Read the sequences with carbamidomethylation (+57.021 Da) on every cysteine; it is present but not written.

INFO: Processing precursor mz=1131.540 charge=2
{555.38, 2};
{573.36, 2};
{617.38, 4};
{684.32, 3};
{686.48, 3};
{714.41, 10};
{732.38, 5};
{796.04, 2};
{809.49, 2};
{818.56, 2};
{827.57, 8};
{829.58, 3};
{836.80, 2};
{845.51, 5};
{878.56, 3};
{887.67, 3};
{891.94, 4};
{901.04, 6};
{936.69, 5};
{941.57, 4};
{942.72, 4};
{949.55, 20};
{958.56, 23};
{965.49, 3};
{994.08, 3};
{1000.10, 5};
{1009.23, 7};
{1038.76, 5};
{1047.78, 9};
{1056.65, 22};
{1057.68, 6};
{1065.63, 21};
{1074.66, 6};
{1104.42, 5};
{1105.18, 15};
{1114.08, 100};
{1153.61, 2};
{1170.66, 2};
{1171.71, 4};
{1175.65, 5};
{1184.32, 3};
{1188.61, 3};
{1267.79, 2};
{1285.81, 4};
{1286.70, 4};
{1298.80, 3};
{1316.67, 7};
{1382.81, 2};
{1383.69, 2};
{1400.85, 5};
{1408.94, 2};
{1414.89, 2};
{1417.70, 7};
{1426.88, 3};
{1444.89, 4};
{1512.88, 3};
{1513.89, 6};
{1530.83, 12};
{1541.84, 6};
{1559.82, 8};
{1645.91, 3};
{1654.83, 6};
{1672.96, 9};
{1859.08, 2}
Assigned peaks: 573.36 (y5-NH3) | 617.38 (b5) | 686.48 (y6-NH3) | 714.41 (b6-H2O) | 732.38 (b6) | 818.56 (y7) | 827.57 (b7-H2O) | 845.51 (b7) | 941.57 (b8-H2O) | 949.55 (b16-H2O^2+) | 958.56 (b16^2+) | 1056.65 (y9-H2O or b18-H2O^2+) | 1065.63 (b18^2+) | 1074.66 (y9) | 1170.66 (b10-H2O) | 1171.71 (b10-NH3) | 1175.65 (y10) | 1188.61 (b10) | 1298.80 (b11-H2O) | 1316.67 (b11) | 1417.70 (y12) | 1426.88 (b12-H2O) | 1444.89 (b12) | 1512.88 (y13-H2O) | 1513.89 (y13-NH3) | 1530.83 (y13) | 1541.84 (b13-H2O) | 1559.82 (b13) | 1645.91 (y14) | 1654.83 (b14-H2O) | 1672.96 (b14)
Match: EEKTEDINQTKQDIQDTLN
Estimated confidence: secure
PTMs: none
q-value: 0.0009
Measured neutral mass: 2261.065 Da
Order not fixed by the main ion series: E1-E5, N8-Q9, Q15-D16, T17-L18

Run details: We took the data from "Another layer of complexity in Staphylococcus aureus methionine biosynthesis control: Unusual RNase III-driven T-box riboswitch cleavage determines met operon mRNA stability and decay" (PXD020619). The sample under study is from Staphylococcus aureus subsp. aureus str. Newman. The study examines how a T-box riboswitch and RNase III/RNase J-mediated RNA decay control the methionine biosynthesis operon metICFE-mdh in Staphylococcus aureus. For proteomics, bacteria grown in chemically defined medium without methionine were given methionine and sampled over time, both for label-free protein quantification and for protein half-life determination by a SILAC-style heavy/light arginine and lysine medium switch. Sample conditions: strain: Newman; material: cells; medium: chemically defined medium without methionine; treatment: methionine addition after methionine deprivation; dose: 10 mM methionine. Digestion was done with trypsin. Fragment masses are of low resolution, good to about 0.5 m/z.